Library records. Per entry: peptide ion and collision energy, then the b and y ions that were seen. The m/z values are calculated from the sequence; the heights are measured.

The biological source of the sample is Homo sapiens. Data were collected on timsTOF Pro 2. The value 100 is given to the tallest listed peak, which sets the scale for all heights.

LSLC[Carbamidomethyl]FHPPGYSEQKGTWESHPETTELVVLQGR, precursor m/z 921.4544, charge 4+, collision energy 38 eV
336.214 / 52 "y6^2",
572.352 / 29 "y5",
671.372 / 19 "y12^2",
671.420 / 100 "y6",
758.365 / 48 "b6",
783.418 / 93 "y14^2",
855.418 / 45 "b7",
1020.013 / 46 "y18^2",
1059.491 / 16 "b18^2",
1171.537 / 41 "b20^2",
1644.784 / 42 "b14"

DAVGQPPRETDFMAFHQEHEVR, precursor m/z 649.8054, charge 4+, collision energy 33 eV
274.187 / 66 "y2",
403.230 / 50 "y3",
467.728 / 57 "y7^2",
471.220 / 64 "b5",
540.289 / 100 "y4",
541.262 / 73 "y8^2",
568.273 / 32 "b6",
576.781 / 32 "y9^2",
642.301 / 21 "y10^2",
665.325 / 50 "b7",
669.331 / 34 "y5",
758.348 / 38 "b14^2",
797.390 / 44 "y6",
934.449 / 9 "y7",
1063.497 / 41 "y17^2",
1081.517 / 9 "y8",
1127.526 / 21 "y18^2",
1152.554 / 19 "y9",
1283.595 / 30 "y10"

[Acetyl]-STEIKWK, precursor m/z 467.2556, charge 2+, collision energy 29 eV
231.098 / 52 "b2",
333.192 / 57 "y2",
461.287 / 100 "y3",
574.371 / 14 "y4",
703.414 / 57 "y5",
804.461 / 14 "y6"

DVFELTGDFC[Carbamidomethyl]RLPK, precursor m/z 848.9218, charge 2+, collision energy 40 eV
362.171 / 43 "b3",
491.214 / 43 "b4",
820.450 / 53 "y6",
935.477 / 100 "y7",
992.498 / 20 "y8",
1093.546 / 22 "y9",
1206.630 / 98 "y10",
1335.673 / 20 "y11"

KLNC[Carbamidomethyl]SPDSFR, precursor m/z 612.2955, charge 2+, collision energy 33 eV
322.187 / 34 "y2",
356.229 / 100 "b3",
409.219 / 55 "y3",
524.246 / 77 "y4",
603.292 / 34 "b5",
621.299 / 48 "y5",
708.331 / 69 "y6",
815.372 / 17 "b7",
868.362 / 15 "y7",
982.405 / 83 "y8",
1095.489 / 55 "y9"

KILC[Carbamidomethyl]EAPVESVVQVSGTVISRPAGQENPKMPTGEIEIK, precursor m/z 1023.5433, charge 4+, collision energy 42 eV
644.344 / 35 "b5",
663.360 / 71 "b12^2",
688.388 / 100 "y6",
715.381 / 71 "b6",
1383.726 / 62 "y26^2",
1433.261 / 78 "y27^2"

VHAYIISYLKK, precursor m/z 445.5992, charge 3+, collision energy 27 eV
308.172 / 21 "b3",
376.239 / 83 "y6^2",
471.235 / 100 "b4",
584.319 / 23 "b5",
638.387 / 83 "y5",
751.471 / 46 "y6"

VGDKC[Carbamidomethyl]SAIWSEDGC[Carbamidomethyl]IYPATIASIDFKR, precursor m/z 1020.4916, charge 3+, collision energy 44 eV
383.216 / 15 "y6^2",
560.250 / 100 "b5",
609.846 / 15 "y11^2",
674.796 / 98 "b12^2",
691.377 / 20 "y12^2",
765.425 / 17 "y6",
831.403 / 15 "b8",
921.395 / 42 "b16^2",
949.547 / 45 "y8",
1017.482 / 26 "b9",
1021.996 / 45 "y18^2",
1055.964 / 15 "b19^2",
1115.036 / 32 "y19^2",
1148.025 / 42 "b21^2",
1218.684 / 60 "y11",
1330.628 / 98 "y23^2",
1381.747 / 15 "y12"